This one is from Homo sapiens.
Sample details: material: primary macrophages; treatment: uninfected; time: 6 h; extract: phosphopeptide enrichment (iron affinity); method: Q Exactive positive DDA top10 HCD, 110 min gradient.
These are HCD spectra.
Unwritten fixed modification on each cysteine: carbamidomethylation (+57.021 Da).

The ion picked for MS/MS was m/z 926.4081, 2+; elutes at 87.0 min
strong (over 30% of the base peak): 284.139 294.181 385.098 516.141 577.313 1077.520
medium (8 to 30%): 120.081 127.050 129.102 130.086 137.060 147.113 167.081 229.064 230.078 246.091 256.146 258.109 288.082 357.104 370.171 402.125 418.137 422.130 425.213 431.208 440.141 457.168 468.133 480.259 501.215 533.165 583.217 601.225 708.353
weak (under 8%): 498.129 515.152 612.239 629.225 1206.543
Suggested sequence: N[+0.9840]GDNMLEPSANMPWFK
Confidence: 0.98
Runners-up: none found
PTMs: deamidation on N1
Formula: C81H118N20O26S2
Calculated mass: 1850.7968 Da
Mass error: +2.6 ppm
Explained intensity: 75%
Bonds covered: 9 of 15
Precursor neutral mass: 1850.802 Da
Labelled peaks: 120.081 = imm(F); 129.102 = y1-H2O; 130.086 = y1-NH3; 147.113 = y1; 230.078 = internal DN; 246.091 = internal NM; 256.146 = internal PW-CO; 284.139 = internal PW; 288.082 = b3; 294.181 = y2; 370.171 = internal PSAN; 385.098 = b4-NH3; 402.125 = b4; 418.137 = internal GDNM; 431.208 = internal PWF; 480.259 = y3; 501.215 = internal PSANM; 515.152 = b5-H2O; 516.141 = b5-NH3; 533.165 = b5; 577.313 = y4; 629.225 = b6-NH3; 708.353 = y5; 1077.520 = y9